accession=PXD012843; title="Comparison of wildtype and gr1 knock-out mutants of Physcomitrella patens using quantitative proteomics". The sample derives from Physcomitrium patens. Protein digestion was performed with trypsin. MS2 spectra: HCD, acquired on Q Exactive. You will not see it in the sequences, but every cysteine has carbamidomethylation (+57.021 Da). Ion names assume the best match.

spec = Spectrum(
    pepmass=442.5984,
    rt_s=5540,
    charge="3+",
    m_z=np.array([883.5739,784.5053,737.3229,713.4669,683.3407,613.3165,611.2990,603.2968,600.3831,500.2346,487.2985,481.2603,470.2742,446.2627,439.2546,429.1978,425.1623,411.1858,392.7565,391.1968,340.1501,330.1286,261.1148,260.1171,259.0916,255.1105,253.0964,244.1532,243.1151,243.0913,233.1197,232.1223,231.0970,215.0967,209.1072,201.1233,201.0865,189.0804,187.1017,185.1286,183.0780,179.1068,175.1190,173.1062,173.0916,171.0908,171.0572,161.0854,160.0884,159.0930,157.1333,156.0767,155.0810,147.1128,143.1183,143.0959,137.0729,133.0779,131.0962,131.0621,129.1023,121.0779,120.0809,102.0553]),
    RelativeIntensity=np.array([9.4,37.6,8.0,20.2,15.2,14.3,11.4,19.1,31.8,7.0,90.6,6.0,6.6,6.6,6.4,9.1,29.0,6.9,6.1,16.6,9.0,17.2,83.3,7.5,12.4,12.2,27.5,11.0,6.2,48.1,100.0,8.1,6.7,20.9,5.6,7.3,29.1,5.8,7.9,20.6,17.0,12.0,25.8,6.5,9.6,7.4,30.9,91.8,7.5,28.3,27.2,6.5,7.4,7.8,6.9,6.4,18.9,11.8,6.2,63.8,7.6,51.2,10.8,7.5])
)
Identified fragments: y1 +R 175.1190, y4 +PSK 487.2985, y4++ 244.1532, y5 +I 600.3831, y6 +I 713.4669, y7 +A 784.5053, y7++ 392.7565, y8 +V 883.5739, b2 +IA 185.1286, b6 613.3165, y4-NH3 470.2742, a2 157.1333, int. AEE 330.1286, int. AEEV 429.1978, immonium E 102.0553
Peptide: IAEEVAIIPSKR
Assignment confidence: confident, 99%
Mods: none
Chemical formula: C59H104N16O18
Calculated monoisotopic mass: 1324.7715 Da
Mass error: +1.4 ppm
Matched intensity: 26%
Order taken from the database: I1-A2, P9-K11